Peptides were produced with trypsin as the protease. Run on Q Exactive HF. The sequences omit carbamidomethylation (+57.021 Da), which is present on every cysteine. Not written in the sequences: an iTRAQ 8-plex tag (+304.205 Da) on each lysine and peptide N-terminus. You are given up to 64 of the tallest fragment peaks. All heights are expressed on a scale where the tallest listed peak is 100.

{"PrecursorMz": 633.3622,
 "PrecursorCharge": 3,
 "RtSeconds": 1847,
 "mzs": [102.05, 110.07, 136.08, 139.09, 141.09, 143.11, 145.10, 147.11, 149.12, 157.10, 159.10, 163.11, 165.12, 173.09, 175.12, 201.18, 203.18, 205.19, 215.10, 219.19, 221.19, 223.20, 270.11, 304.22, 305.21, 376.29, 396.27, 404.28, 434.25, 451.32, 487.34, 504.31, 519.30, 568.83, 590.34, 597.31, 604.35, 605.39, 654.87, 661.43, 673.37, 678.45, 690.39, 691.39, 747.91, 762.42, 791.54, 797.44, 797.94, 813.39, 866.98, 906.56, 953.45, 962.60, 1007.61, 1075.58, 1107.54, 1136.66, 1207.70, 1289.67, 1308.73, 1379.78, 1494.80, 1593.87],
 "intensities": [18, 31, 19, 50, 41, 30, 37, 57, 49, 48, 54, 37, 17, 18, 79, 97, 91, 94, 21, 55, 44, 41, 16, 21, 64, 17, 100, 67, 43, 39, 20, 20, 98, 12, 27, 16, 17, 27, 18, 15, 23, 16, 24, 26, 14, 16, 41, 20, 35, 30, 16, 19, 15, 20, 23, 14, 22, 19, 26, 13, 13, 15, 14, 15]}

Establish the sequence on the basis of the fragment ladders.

A neutral mass of 1897.065 Da follows from the precursor at m/z 633.3622 with charge 3+.

y ladder as read from the C-terminus, with water plus a proton (19.018) as the base:
y1 175.12: +156.10 = R
y3 678.45: +503.33 = a gap consistent with A + K(+304.21)
y4 791.54: +113.09 = L/I
y5 906.56: +115.02 = D
y6 1007.61: +101.05 = T
y7 1136.66: +129.05 = E
y8 1207.70: +71.04 = A
y9 1308.73: +101.03 = T
y10 1379.78: +71.05 = A
y11 1494.80: +115.02 = D
From: last y ion; to: whole peptide (MH+); difference: 403.27 = V with the terminal +304.21

b series | from N-terminus | start H+ (1.007):
b1 404.28: +403.27 = V with the terminal +304.21
b2 519.30: +115.02 = D
b3 590.34: +71.04 = A
b4 691.39: +101.05 = T
b5 762.42: +71.03 = A
b 1107.54: +345.12 = a stretch of undetermined residues

The steps fix VDATAETDL{503.33}R, where a mass stands for residues that they leave open. Leu and Ile weigh the same, so both are written L.

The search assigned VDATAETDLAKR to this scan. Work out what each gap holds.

503.33: AK[+304.2054], 503.337 by calculation
Its calculated mass is 1897.073 Da, and the precursor gives 1897.065.

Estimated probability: 0.99
Peak labels:
imm. E: 102.05
y1: 175.12
a1: 376.29
y4^2: 396.27
b1: 404.28
y6^2: 504.31
b2: 519.30
y7^2: 568.83
b3: 590.34
y8^2: 604.35
y9^2: 654.87
y3-NH3: 661.43
b4-H2O: 673.37
y3: 678.45
y10^2: 690.39
b4: 691.39
y11^2: 747.91
b5: 762.42
y4: 791.54
y5: 906.56
y6: 1007.61
b8: 1107.54
y7: 1136.66
y8: 1207.70
y9: 1308.73
y10: 1379.78
y11: 1494.80